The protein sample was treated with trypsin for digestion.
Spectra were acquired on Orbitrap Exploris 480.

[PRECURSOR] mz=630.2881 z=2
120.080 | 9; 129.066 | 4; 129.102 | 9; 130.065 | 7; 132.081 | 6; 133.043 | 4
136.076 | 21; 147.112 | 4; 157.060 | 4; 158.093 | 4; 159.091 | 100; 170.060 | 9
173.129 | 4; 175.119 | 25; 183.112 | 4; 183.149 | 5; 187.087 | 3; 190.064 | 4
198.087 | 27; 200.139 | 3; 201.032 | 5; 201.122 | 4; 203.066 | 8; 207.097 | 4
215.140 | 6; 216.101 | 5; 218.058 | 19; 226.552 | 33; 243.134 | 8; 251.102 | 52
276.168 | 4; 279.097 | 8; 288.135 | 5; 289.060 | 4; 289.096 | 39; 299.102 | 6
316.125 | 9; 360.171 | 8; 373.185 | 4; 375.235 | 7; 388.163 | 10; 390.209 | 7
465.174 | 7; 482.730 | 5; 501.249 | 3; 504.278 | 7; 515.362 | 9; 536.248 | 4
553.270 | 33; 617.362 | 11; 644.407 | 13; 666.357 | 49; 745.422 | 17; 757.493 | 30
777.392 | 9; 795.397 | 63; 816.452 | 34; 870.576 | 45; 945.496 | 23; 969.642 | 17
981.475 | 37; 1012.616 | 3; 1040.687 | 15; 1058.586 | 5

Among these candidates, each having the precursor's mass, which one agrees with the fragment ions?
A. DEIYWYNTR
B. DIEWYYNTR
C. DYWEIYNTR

Choice C (DYWEIYNTR). How many b and y ions does each candidate match? 4 for A, 4 for B and 9 for C.

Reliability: almost certain
Peak labels:
- Imm-W, 159.091
- y6, 795.397
- a2, 251.102
- y5, 666.357
- y7, 981.475
- y4, 553.270
- y1, 175.119
- Imm-Y, 136.076
- y6-H2O, 777.392
- b2, 279.097
- internal EI, 243.134
- y3, 390.209
- b3, 465.174
- internal EI-CO, 215.140
- y7-NH3++, 482.730
- y4-NH3, 536.248
- y1-NH3, 158.093
- y3-NH3, 373.185
- y2, 276.168